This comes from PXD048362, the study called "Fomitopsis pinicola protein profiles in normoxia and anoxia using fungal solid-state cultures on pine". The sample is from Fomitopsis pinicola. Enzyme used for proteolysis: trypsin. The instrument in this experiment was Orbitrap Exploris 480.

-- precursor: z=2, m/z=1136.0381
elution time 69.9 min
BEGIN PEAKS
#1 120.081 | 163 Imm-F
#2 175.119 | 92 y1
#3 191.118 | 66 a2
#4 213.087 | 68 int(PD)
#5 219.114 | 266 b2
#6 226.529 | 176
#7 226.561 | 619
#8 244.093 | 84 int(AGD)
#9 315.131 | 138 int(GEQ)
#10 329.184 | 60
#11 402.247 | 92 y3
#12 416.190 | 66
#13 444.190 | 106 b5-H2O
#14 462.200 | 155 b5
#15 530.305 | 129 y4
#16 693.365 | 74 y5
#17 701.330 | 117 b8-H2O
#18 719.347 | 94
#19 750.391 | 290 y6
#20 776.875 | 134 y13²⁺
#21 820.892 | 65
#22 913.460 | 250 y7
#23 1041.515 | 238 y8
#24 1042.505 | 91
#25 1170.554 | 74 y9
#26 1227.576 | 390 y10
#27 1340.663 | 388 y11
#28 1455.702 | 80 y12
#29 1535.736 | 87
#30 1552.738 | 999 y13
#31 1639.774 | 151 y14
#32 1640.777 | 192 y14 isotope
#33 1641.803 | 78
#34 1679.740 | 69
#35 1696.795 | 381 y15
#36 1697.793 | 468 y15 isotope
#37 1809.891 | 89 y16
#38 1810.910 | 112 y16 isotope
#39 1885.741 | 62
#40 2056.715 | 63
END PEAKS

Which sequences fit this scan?
FAAGDLGSPDLGEQYGYQQVR (confidence 99%)

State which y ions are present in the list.
y1, y3, y4, y5, y6, y7, y8, y9, y10, y11, y12, y13, y14, y15 and y16.

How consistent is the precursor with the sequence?
Since the calculated m/z is 1136.0375, the error works out to +0.6 ppm.